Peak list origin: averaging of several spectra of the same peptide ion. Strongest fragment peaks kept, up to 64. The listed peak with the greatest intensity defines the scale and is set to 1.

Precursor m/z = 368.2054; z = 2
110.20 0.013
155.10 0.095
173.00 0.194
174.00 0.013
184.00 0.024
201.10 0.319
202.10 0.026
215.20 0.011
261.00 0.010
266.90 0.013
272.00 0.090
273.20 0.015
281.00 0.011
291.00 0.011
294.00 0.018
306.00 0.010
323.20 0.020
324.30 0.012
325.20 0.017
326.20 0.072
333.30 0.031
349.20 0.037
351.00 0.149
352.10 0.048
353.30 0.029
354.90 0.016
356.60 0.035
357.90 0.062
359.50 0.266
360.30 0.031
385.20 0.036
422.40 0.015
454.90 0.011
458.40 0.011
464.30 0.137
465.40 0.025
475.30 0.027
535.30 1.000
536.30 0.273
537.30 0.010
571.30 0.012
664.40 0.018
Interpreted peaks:
173.00 → a2+
184.00 → b2-NH3+
201.10 → b2+
272.00 → b3+
351.00 → y3+
352.10 → y3+ iso1
359.50 → parent-H2O++
385.20 → b4+
464.30 → y4+
465.40 → y4+ iso1
535.30 → y5+
536.30 → y5+ iso1
Peptide call: AEALGFK
Match probability: 0.99
Chemical formula: C34H54N8O10
Share of listed intensity explained: 78%
Bonds covered: 3 of 6

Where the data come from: Sampled organism(s): Rattus norvegicus. Fragmentation = CID. Fragment masses are of low resolution, good to about 0.5 m/z.